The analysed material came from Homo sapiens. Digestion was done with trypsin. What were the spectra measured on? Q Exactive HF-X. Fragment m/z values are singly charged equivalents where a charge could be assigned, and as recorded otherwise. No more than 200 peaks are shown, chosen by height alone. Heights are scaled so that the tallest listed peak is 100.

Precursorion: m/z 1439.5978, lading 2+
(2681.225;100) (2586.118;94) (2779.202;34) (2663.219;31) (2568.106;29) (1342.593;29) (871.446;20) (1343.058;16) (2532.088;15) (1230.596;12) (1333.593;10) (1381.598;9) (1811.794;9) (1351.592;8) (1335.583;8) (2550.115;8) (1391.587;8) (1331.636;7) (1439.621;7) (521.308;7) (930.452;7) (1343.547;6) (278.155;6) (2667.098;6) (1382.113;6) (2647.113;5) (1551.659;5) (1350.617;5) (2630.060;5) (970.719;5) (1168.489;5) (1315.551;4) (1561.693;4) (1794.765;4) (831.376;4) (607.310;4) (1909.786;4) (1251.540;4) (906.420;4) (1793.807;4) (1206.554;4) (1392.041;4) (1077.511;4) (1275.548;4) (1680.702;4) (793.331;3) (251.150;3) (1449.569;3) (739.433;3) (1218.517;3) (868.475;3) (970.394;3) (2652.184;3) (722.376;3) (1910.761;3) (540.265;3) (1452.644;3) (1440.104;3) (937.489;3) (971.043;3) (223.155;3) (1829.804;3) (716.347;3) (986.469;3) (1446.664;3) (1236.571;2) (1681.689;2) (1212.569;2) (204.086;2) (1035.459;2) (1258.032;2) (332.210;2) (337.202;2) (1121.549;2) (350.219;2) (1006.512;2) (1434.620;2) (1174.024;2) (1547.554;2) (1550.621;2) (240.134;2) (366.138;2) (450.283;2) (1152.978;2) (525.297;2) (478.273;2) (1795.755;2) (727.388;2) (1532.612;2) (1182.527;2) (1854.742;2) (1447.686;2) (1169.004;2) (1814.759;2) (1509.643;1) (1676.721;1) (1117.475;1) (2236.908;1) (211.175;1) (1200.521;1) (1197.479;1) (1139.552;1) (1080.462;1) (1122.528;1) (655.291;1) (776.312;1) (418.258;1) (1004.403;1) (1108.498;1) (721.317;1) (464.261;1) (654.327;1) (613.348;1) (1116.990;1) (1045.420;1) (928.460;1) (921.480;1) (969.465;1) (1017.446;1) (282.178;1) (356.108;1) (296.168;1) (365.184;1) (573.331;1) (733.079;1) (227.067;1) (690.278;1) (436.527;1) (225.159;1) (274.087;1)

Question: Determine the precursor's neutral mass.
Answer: Result 2877.181 Da; calc: (m/z − 1.00728) × 2.

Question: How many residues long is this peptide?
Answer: It has 24 residues.

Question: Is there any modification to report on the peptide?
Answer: Yes. Mods: a heavy SILAC label on R1, a SILAC label on K6, phosphorylation on S8, phosphorylation on S9 and a SILAC label on K24.

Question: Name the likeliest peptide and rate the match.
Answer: R(+6)DSLEK(+4)ES(ph)S(ph)DDDTPFDGSNYLADK(+4)
Confidence: 99%

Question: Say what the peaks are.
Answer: 278.155 b2, 337.202 y3, 365.184 b3, 450.283 y4, 478.273 b4, 607.310 b5, 613.348 y5, 727.388 y6, 739.433 b6, 868.475 b7, 871.446 y8, 937.489 b8-H3PO4, 986.469 y9, 1035.459 b8, 1212.569 y11-H2O, 1230.596 y11, 1258.032 b22-H3PO4++, 1315.551 b23-H3PO4++, 1331.636 y12, 1446.664 y13, 1449.569 b12-H3PO4, 1547.554 b12, 1550.621 b13-H3PO4, 1561.693 y14, 1676.721 y15, 1794.765 b15-H3PO4, 1795.755 b15-H3PO4 13C, 1909.786 b16-H3PO4, 2630.060 b23-H3PO4

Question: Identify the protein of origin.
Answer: C-myc promoter-binding protein (DENND4A, Q7Z401), residues 1091 to 1114.